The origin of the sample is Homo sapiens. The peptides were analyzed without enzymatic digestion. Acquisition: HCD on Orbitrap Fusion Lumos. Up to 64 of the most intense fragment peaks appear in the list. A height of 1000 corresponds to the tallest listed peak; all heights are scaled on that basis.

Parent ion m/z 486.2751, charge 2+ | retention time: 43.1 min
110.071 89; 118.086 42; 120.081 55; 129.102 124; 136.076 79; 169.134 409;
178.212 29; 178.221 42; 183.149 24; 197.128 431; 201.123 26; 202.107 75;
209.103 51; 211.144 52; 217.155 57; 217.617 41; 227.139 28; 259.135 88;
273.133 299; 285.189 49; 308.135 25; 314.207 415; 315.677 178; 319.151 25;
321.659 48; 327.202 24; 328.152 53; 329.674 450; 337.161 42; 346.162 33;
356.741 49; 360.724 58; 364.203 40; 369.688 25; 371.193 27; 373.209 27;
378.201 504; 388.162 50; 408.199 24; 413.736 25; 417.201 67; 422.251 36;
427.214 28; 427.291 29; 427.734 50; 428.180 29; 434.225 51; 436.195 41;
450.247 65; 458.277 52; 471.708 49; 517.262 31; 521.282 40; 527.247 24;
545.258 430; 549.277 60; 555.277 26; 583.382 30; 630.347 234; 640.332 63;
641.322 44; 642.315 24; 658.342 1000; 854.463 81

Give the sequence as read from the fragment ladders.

The precursor has m/z 486.2751 and charge 2+, which gives a neutral mass of 970.536 Da.

Series: y; read from: C-terminus; start: water plus a proton (19.018):
y1 118.086: +99.068 = V
y2 217.155: +99.069 = V
y3 314.207: +97.052 = P
y4 427.291: +113.084 = L/I
Whole peptide (MH+) minus the last y ion: 544.25 = a stretch that the mass alone does not identify

Reading the b ions from the N-terminus, with a proton (1.007) as the start:
b2 209.103: +208.096 = a mass that would fit A + H
b3 346.162: +137.059 = H
b4 417.201: +71.039 = A
b5 545.258: +128.057 = Q
b6 658.342: +113.084 = L/I
b8 854.463: +196.121 = a mass that would fit P + V
What remains between the final b ion and the whole peptide (MH+, less water)? 99.07 = V

What the steps support is <gap 208.096>HAQLPVV; they leave the rest open. Any L could be I.

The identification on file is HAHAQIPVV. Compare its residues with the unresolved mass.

Gap 208.096 -> HA (208.096)
Peptide mass: 970.535 Da (calculated).

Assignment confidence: 99%
Matched peaks:
- 110.07: H immonium
- 118.09: y1
- 169.13: int. PV-CO
- 183.15: int. IP-CO
- 197.13: int. PV
- 209.10: b2
- 211.14: int. IP
- 217.16: y2
- 273.13: b5++
- 314.21: y3
- 328.15: b3-H2O
- 329.67: b6++
- 337.16: int. HAQ
- 346.16: b3
- 369.69: b7-NH3++
- 378.20: b7++
- 408.20: int. AHAQ
- 417.20: b4
- 427.29: y4
- 427.73: b8++
- 450.25: int. HAQI
- 517.26: a5
- 527.25: b5-H2O
- 545.26: b5
- 630.35: a6
- 640.33: b6-H2O
- 658.34: b6
- 854.46: b8